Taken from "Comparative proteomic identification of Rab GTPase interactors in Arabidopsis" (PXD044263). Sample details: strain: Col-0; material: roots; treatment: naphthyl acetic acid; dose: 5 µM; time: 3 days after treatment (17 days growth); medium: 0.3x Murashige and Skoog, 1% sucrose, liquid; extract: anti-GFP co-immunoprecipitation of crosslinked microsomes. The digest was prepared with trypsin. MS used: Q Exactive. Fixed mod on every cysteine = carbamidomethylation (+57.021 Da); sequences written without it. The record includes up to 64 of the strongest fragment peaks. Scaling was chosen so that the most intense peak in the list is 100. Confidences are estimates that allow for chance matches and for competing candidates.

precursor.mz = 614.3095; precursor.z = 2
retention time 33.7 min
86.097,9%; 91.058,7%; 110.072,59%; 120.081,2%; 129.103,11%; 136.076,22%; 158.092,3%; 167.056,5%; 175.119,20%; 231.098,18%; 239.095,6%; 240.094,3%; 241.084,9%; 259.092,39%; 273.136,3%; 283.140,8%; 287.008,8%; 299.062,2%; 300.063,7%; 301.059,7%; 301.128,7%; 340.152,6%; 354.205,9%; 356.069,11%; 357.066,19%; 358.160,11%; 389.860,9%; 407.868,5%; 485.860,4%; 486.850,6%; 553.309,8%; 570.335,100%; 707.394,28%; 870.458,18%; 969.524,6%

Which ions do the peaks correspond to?
ion	m/z
L/I immonium	86.097
H immonium	110.072
Y immonium	136.076
y1-NH3	158.092
y1	175.119
a2	231.098
b2-H2O	241.084
b2	259.092
YH-CO internal	273.136
PNA internal	283.140
YH internal	301.128
b3-H2O	340.152
y6++	354.205
b3	358.160
y5-NH3	553.309
y5	570.335
y6	707.394
y7	870.458
y8	969.524

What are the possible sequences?
EEVYHPNALR - 99%

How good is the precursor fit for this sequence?
Calculation gives m/z 614.3095, hence an error of +0.1 ppm.

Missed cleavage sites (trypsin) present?
It has none.